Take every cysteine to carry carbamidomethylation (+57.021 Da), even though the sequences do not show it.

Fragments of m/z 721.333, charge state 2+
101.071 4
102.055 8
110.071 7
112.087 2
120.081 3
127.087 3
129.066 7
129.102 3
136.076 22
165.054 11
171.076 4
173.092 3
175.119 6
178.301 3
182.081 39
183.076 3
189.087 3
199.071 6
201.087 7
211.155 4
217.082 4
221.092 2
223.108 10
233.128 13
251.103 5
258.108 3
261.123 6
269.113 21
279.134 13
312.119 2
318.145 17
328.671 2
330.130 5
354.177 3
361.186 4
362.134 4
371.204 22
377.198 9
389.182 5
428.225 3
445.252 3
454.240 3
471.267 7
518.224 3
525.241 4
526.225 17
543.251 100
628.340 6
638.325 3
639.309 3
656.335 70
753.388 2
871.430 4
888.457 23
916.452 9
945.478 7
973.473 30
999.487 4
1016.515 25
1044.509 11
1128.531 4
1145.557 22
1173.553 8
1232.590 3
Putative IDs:
* RVDGDLPYGAESY - 0.99
Elemental formula: C63H92N16O23 | Calculated monoisotopic mass: 1440.6521 Da | Share of listed intensity explained: 84% | Bonds covered: 10 of 12 | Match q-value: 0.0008 | From protein: Basement membrane-specific heparan sulfate proteoglycan core protein (O3P69_003490, A0AAW0UMJ9) | Taxon: Scylla paramamosain | Order not shown by the fragments: R1-D3
Identified fragments:
ion	m/z
int(GA-28)	101.071
imm(E)	102.055
imm(R-17)	112.087
int(GA)	129.066
imm(Y)	136.076
int(AE-28)	173.092
y1	182.081
int(AE-18)	183.076
int(ES-28)	189.087
int(ES-18)	199.071
int(AE)	201.087
int(ES)	217.082
int(YG)	221.092
int(PY-28)	233.128
y2-18	251.103
int(GAE)	258.108
int(PY)	261.123
y2	269.113
int(PYG)	318.145
b6^2	328.671
b3-17	354.177
b3	371.204
b7^2	377.198
int(PYGA)	389.182
b4	428.225
int(PYGAE)	518.224
b5-18	525.241
b5-17	526.225
b5	543.251
a6	628.340
b6-18	638.325
b6-17	639.309
b6	656.335
b7	753.388
a8	888.457
b8	916.452
a9	945.478
b9	973.473
a10	1016.515
b10	1044.509
a11	1145.557
b11	1173.553

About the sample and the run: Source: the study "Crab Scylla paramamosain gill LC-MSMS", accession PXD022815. The analysed material came from Scylla paramamosain. Digested with trypsin. The instrument was Orbitrap Fusion Lumos, and the fragmentation method was HCD.